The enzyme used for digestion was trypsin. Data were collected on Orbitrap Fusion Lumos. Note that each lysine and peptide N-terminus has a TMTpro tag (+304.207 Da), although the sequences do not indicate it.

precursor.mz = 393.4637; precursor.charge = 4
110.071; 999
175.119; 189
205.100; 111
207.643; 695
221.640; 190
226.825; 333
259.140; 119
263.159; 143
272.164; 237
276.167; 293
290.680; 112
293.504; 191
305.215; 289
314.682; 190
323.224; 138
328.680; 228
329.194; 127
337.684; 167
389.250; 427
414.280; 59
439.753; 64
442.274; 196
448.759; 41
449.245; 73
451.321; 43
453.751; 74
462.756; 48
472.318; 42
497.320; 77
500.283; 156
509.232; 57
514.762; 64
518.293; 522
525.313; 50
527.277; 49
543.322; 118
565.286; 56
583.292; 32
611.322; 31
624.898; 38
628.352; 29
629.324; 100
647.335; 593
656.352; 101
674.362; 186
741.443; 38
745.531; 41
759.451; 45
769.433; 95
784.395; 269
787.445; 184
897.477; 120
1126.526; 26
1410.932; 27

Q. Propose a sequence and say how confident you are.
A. HTMIHEQ(deam)ITR (99%)

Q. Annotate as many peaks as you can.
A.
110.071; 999 immonium H
175.119; 189 y1
205.100; 111 unknown
207.643; 695 unknown
221.640; 190 b1++
226.825; 333 unknown
259.140; 119 y2-NH3
263.159; 143 b2-H2O++
272.164; 237 b2++
276.167; 293 y2
290.680; 112 unknown
293.504; 191 unknown
305.215; 289 cleaved tag
314.682; 190 unknown
323.224; 138 unknown
328.680; 228 b3-H2O++
329.194; 127 unknown
337.684; 167 b3++
389.250; 427 y3
414.280; 59 a1
439.753; 64 unknown
442.274; 196 b1
448.759; 41 unknown
449.245; 73 y7++
451.321; 43 unknown
453.751; 74 b5-H2O++
462.756; 48 b5++
472.318; 42 unknown
497.320; 77 unknown
500.283; 156 y4-H2O
509.232; 57 internal IHEQ(deam)
514.762; 64 y8++
518.293; 522 y4
525.313; 50 b2-H2O
527.277; 49 b6++
543.322; 118 b2
565.286; 56 y9++
583.292; 32 unknown
611.322; 31 unknown
624.898; 38 unknown
628.352; 29 unknown
629.324; 100 y5-H2O
647.335; 593 y5
656.352; 101 b3-H2O
674.362; 186 b3
741.443; 38 unknown
745.531; 41 unknown
759.451; 45 a4
769.433; 95 b4-H2O
784.395; 269 y6
787.445; 184 b4
897.477; 120 y7
1126.526; 26 unknown
1410.932; 27 unknown

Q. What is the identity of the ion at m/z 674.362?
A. Identity of m/z 674.362: b3 - the first 3 residues (HTM), charge 1+.

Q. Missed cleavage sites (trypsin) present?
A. None.

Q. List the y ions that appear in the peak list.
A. y1, y2, y3, y4, y5, y6, y7, y8 and y9.

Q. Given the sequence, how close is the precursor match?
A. The error is -0.1 ppm, given a calculated m/z of 393.4637.